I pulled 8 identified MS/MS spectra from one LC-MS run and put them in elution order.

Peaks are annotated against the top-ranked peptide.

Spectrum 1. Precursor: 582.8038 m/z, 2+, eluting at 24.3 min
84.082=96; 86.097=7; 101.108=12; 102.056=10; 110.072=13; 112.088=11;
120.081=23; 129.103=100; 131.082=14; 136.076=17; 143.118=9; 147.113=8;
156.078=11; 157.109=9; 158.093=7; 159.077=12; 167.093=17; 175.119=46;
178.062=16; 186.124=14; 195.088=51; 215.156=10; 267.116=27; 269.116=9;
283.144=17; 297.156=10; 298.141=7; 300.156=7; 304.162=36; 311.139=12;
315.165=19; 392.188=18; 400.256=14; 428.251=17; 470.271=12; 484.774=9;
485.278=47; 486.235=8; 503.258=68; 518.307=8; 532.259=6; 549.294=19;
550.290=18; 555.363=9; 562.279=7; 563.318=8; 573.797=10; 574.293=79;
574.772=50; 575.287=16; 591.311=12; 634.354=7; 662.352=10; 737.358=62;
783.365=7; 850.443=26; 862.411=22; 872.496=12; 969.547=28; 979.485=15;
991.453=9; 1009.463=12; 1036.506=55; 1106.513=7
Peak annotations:
| m/z | ion |
|---|---|
| 84.082 | imm. K-NH3 |
| 86.097 | imm. L/I |
| 101.108 | a1 |
| 102.056 | imm. E |
| 112.088 | imm. R-NH3 |
| 136.076 | imm. Y |
| 157.109 | y1-H2O |
| 158.093 | y1-NH3 |
| 175.119 | y1 |
| 186.124 | b2 |
| 297.156 | b3-H2O |
| 298.141 | b3-NH3 |
| 300.156 | int GEL |
| 315.165 | b3 |
| 400.256 | a4 |
| 428.251 | b4 |
| 486.235 | y5-NH3 |
| 503.258 | y5 |
| 563.318 | a5 |
| 573.797 | precursor-H2O++ |
| 574.293 | y6 |
| 591.311 | b5 |
| 634.354 | a6 |
| 662.352 | b6 |
| 737.358 | y7 |
| 850.443 | y8 |
| 979.485 | y9 |
| 1036.506 | y10 |
Proposed peptide: KGELYAPGSSR (secure)
Precursor error: -0.4 ppm | Backbone bonds with an ion: 7 of 10 | Neutral mass: 1163.593 Da | Residues the ladder does not order: P7-S10

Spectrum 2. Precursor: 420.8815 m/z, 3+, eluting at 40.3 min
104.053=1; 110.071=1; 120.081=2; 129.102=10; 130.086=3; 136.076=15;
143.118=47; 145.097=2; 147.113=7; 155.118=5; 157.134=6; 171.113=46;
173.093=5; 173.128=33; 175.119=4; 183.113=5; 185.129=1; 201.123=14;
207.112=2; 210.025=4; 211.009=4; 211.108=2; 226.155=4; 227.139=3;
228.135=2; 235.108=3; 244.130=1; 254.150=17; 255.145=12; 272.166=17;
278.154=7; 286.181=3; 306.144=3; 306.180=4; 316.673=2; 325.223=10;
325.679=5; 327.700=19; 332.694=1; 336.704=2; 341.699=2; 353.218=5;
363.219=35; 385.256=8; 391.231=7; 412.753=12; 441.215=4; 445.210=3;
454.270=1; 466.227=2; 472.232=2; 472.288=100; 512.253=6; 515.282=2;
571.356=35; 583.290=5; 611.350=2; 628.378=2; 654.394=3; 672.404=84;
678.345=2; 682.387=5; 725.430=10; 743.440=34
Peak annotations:
| m/z | ion |
|---|---|
| 104.053 | imm. M |
| 129.102 | y1-H2O |
| 130.086 | y1-NH3 |
| 136.076 | imm. Y |
| 147.113 | y1 |
| 157.134 | a2 |
| 185.129 | b2 |
| 278.154 | y2 |
| 441.215 | y3 |
| 512.253 | y4 |
| 515.282 | b5 |
| 583.290 | y5 |
| 678.345 | b6 |
Proposed peptide: ALKDSYAAYMK (probable)
Precursor error: +0.5 ppm | Backbone bonds with an ion: 7 of 10 | Neutral mass: 1259.623 Da | Residues the ladder does not order: A1-L2, K3-S5
Further peaks fit a co-eluting peptide: VATVSLPR [z=2] - b2 171.113, y1 175.119, y3 385.256, y4 472.288, y5 571.356, y6 672.404, y7 743.440

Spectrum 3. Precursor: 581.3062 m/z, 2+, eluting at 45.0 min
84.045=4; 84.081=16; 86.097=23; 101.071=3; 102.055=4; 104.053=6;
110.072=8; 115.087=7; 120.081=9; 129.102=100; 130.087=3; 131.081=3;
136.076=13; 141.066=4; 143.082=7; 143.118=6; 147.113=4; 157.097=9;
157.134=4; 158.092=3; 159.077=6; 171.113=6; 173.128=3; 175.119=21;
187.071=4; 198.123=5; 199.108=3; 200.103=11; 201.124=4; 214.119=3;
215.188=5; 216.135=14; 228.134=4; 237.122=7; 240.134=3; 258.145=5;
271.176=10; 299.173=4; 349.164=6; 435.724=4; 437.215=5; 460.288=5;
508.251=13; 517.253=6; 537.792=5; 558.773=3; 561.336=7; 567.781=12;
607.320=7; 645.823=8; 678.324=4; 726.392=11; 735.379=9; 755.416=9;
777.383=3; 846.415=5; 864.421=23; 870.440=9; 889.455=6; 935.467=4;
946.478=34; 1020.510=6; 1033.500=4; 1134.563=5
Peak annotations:
| m/z | ion |
|---|---|
| 84.081 | imm. K-NH3 |
| 120.081 | imm. F |
| 136.076 | imm. Y |
| 158.092 | y1-NH3 |
| 175.119 | y1 |
| 198.123 | b2-H2O |
| 199.108 | b2-NH3 |
| 216.135 | b2 |
| 537.792 | y9++ |
| 726.392 | y6 |
| 889.455 | y7 |
| 946.478 | y8 |
Proposed peptide: SKGYGFVTFR (secure)
Precursor error: +0.0 ppm | Backbone bonds with an ion: 5 of 9 | Neutral mass: 1160.598 Da | Residues the ladder does not order: G5-F9
Further peaks fit a co-eluting peptide: KYSQGNVSAVGVTYDGHTALTR [z=4] - y4 460.288, y5 561.336, b6 678.324, y7 755.416, b8 864.421, y8 870.440, y9 1033.500

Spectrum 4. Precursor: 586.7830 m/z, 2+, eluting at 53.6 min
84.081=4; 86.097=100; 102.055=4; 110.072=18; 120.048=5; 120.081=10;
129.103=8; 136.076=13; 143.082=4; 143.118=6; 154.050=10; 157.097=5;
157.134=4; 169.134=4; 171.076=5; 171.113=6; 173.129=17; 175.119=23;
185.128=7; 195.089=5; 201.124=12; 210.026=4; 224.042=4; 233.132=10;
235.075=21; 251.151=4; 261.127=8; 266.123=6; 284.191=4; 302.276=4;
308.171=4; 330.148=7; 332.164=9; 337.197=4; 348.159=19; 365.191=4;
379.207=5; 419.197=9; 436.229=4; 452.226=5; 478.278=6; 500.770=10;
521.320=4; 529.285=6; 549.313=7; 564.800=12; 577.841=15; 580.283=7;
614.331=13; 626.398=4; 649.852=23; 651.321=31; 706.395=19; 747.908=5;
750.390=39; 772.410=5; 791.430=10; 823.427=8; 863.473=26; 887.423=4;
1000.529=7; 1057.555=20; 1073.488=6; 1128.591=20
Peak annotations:
| m/z | ion |
|---|---|
| 102.055 | imm. E |
| 120.081 | imm. F |
| 129.103 | a2 |
| 157.097 | b2 |
| 175.119 | y1 |
| 887.423 | y7 |
| 1073.488 | y9 |
Proposed peptide: VGEDTTFTFR (probable)
Precursor error: +0.4 ppm | Backbone bonds with an ion: 4 of 9 | Neutral mass: 1171.551 Da | Residues the ladder does not order: D4-F9

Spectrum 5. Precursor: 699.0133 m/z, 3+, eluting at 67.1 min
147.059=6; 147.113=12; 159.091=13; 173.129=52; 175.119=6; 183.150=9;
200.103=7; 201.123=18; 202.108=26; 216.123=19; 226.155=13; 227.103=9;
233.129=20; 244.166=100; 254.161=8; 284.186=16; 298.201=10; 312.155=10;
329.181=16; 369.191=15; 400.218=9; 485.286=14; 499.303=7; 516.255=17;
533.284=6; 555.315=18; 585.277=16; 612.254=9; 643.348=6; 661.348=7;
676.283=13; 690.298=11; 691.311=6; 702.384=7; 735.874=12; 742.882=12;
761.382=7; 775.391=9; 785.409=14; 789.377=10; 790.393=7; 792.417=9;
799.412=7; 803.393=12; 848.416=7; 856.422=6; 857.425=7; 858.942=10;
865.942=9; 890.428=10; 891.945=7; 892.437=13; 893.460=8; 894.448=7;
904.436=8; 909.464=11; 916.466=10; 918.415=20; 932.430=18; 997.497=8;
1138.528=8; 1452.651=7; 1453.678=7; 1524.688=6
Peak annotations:
| m/z | ion |
|---|---|
| 147.113 | y1 |
| 159.091 | imm. W |
| 173.129 | a2 |
| 201.123 | b2 |
| 226.155 | y2-H2O |
| 244.166 | y2 |
| 312.155 | b3-NH3 |
| 329.181 | b3 |
| 400.218 | b4 |
| 555.315 | y5 |
| 702.384 | y6 |
| 848.416 | y15++ |
Proposed peptide: SLQAWQEDGAGHLFPVDPK (probable)
Precursor error: +0.5 ppm | Backbone bonds with an ion: 7 of 18 | Neutral mass: 2094.018 Da | Residues the ladder does not order: S1-L2, W5-L13, P15-D17

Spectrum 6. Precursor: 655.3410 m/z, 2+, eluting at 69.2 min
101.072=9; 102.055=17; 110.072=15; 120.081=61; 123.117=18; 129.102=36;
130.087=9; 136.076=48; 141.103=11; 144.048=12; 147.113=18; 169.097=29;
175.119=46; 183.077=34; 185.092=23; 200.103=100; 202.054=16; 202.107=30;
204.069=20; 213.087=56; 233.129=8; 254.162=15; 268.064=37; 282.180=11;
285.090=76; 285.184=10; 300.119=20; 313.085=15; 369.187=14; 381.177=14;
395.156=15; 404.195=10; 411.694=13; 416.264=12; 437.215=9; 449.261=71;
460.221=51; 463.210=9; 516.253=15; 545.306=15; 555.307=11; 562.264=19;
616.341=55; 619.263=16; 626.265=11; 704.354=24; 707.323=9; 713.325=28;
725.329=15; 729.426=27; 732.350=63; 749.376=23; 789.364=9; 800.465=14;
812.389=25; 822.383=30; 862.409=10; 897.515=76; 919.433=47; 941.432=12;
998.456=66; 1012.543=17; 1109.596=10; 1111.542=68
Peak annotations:
| m/z | ion |
|---|---|
| 102.055 | imm. E |
| 175.119 | y1 |
| 183.077 | b2-H2O |
| 282.180 | int PAI |
| 300.119 | int SPD |
| 381.177 | int PDPA |
| 395.156 | b4-H2O |
| 416.264 | y4 |
| 449.261 | y9++ |
| 545.306 | y5 |
| 555.307 | y11++ |
| 616.341 | y6 |
| 729.426 | y7 |
| 800.465 | y8 |
| 897.515 | y9 |
| 1012.543 | y10 |
| 1109.596 | y11 |
Proposed peptide: [Acetyl]-ASPDPAIAEAVAR (secure)
Precursor error: +0.1 ppm | Backbone bonds with an ion: 9 of 12 | Neutral mass: 1308.667 Da | Residues the ladder does not order: A1-S2, A10-A12
Further peaks fit a co-eluting peptide: AQLGEVFEFDR [z=2] - b2 200.103, y3 437.215, y5 713.325, y6 812.389, y7 941.432, y8 998.456, y9 1111.542

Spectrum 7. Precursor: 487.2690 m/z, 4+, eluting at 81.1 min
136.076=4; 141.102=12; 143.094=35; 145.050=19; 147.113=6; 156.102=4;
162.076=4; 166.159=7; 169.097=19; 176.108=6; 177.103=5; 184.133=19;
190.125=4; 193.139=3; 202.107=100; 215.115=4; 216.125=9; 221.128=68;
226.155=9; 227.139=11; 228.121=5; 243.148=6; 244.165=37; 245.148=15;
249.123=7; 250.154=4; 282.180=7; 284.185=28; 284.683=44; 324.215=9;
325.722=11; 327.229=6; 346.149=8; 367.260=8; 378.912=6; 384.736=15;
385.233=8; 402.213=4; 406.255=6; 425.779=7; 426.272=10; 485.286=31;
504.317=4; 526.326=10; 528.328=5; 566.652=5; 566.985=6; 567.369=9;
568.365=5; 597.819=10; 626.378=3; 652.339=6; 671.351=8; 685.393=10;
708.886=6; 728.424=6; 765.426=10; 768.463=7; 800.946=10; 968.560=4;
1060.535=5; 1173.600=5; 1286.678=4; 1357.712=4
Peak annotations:
| m/z | ion |
|---|---|
| 136.076 | imm. Y |
| 147.113 | y1 |
| 221.128 | a2 |
| 226.155 | y2-H2O |
| 227.139 | y2-NH3 |
| 244.165 | y2 |
| 249.123 | b2 |
| 282.180 | int PAL |
| 504.317 | y4 |
| 566.652 | y14+++ |
| 566.985 | y14+++ M+1 |
| 652.339 | y10++ |
| 708.886 | y11++ |
| 765.426 | y12++ |
| 800.946 | y13++ |
Proposed peptide: TFPALLDLYRHDFLPK (secure)
Precursor error: +0.4 ppm | Backbone bonds with an ion: 8 of 15 | Neutral mass: 1945.047 Da | Residues the ladder does not order: T1-F2, D7-D12, F13-L14

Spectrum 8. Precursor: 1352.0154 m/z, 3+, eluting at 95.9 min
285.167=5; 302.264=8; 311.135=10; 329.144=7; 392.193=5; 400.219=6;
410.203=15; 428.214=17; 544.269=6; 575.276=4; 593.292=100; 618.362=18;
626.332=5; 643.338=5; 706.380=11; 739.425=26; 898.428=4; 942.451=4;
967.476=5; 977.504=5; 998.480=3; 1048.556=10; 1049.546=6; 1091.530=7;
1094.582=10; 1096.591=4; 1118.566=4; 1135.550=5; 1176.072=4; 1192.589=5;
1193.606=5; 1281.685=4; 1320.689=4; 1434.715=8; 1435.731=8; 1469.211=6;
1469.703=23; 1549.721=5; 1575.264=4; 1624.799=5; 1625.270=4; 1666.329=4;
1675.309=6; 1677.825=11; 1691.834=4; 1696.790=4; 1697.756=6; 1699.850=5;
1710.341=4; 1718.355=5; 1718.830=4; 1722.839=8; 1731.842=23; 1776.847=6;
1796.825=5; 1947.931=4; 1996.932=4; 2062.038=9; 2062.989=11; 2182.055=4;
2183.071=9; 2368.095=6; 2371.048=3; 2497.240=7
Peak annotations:
| m/z | ion |
|---|---|
| 285.167 | b3 |
| 329.144 | int PGSS |
| 428.214 | int PGSSV |
| 575.276 | y6-H2O |
| 593.292 | y6 |
| 626.332 | b6 |
| 706.380 | y7 |
| 739.425 | b7 |
| 898.428 | b17++ |
| 998.480 | b19++ |
| 1048.556 | b10 |
| 1091.530 | b20++ |
| 1176.072 | b22-NH3++ |
| 1434.715 | b14 |
| 1435.731 | b14 M+1 |
| 1469.211 | b28++ |
| 1666.329 | b32-NH3++ |
| 1696.790 | b16 |
| 1722.839 | b33-NH3++ |
| 2182.055 | b20 |
| 2183.071 | b20 M+1 |
Proposed peptide: AGRPPFIPPDATVDM[Oxidation]DVSLWSVKPAGTDPNVTLPGSSVF (probable)
Precursor error: +1.2 ppm | Backbone bonds with an ion: 12 of 38 | Neutral mass: 4053.024 Da | Residues the ladder does not order: A1-R3, P4-F6, P8-D10, A11-D14, M15-D16, S18-L19, S21-D28, P29-T32, P34-F39

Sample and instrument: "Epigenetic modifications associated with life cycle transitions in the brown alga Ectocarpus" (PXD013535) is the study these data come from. Species of origin: Ectocarpus siliculosus. enzyme=trypsin. Instrument: Q Exactive HF-X (fragmentation by HCD).